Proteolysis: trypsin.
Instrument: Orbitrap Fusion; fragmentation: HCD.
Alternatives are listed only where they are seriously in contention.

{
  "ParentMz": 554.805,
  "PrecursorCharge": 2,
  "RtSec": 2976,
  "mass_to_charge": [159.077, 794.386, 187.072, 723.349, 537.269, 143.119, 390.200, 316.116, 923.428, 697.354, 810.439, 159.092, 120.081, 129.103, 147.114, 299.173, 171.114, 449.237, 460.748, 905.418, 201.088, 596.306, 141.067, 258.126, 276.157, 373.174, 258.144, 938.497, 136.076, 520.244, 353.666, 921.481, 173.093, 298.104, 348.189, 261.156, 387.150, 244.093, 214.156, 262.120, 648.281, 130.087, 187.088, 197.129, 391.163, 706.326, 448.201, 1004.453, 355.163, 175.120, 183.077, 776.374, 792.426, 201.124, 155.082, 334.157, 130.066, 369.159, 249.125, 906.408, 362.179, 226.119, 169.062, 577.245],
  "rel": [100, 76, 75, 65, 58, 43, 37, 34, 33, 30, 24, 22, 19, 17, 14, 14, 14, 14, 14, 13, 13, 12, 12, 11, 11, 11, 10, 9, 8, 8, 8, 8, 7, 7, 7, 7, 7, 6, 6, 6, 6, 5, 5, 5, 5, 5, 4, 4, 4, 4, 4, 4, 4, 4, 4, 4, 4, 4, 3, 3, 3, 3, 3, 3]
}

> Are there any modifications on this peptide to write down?
No, there is none to report.

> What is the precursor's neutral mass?
It is 1107.595 Da, since (m/z − 1.00728) × 2 gives that value.

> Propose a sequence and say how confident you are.
GLQLTFTSNK 0.99

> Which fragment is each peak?
* 147.114 = y1
* 261.156 = y2
* 348.189 = y3
* 449.237 = y4
* 596.306 = y5
* 697.354 = y6
* 810.439 = y7
* 938.497 = y8
* 171.114 = b2
* 299.173 = b3
* 129.103 = y1-H2O
* 130.087 = y1-NH3
* 792.426 = y7-H2O
* 460.748 = y8-H2O++
* 143.119 = a2
* 120.081 = imm(F)

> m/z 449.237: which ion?
m/z 449.237 corresponds to y4, i.e. the last 4 residues (TSNK), charge 1+.

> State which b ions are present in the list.
b2 and b3.

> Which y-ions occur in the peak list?
y1, y2, y3, y4, y5, y6, y7 and y8.